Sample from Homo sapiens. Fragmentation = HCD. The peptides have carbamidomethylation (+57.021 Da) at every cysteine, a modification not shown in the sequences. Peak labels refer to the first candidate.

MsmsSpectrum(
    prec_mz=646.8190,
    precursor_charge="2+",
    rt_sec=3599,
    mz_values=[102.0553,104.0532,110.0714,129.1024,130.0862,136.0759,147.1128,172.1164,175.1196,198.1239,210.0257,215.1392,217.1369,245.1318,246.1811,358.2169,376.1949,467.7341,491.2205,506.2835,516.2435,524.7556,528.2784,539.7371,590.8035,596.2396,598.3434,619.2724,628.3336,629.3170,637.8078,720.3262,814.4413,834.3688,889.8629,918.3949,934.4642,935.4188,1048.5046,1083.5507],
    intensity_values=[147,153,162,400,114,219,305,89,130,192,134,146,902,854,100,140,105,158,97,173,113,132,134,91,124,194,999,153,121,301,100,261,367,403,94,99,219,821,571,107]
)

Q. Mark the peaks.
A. 175.1196 [y1], 376.1949 [y3], 491.2205 [y4], 720.3262 [y6], 834.3688 [y7], 935.4188 [y8], 1048.5046 [y9], 524.7556 [y9 2+], 245.1318 [b2], 358.2169 [b3], 918.3949 [y8-NH3], 516.2435 [y9-NH3 2+], 217.1369 [a2], 637.8078 [parent-H2O 2+], 215.1392 [int(LT)], 104.0532 [immonium M]

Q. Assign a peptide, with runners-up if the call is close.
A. MLLTNTQDNSR
P(correct): 0.99
Competing matches: n/a

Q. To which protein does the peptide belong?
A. Intermembrane lipid transfer protein VPS13D (VPS13D, Q5THJ4), residues 739 to 749.

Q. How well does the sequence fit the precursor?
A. Compared with the calculated m/z (646.8168), the error amounts to +3.4 ppm.

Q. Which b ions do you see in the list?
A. b2 and b3.